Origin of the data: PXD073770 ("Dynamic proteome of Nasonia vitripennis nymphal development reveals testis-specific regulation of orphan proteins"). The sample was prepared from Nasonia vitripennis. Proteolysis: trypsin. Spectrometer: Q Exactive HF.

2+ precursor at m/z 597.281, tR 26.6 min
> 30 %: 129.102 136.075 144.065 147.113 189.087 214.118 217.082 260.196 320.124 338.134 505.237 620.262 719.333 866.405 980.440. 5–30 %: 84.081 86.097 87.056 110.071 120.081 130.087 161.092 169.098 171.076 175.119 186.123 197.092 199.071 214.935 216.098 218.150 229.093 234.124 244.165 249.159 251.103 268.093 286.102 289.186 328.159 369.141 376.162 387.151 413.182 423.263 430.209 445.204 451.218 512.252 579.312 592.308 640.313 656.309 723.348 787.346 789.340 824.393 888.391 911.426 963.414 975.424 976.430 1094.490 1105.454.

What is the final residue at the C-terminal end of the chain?
Arginine (R).

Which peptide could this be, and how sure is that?
VNNFVDSNER
Conf.: firm, 99%

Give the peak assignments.
87.056 = imm. N | 120.081 = imm. F | 175.119 = y1 | 186.123 = a2 | 197.092 = b2-17 | 214.118 = b2 | 328.159 = b3 | 376.162 = internal NNF | 505.237 = y4 | 620.262 = y5 | 719.333 = y6 | 866.405 = y7 | 963.414 = y8-17 | 980.440 = y8 | 1094.490 = y9
Looks chimeric with: DTSTM[Oxidation]GYMAAK, 2+, precursor 596.25. Ions: 147.113 = y1 | 217.082 = b2 | 218.150 = y2 | 289.186 = y3 | 640.313 = y6 | 787.346 = y7 | 888.391 = y8 | 975.424 = y9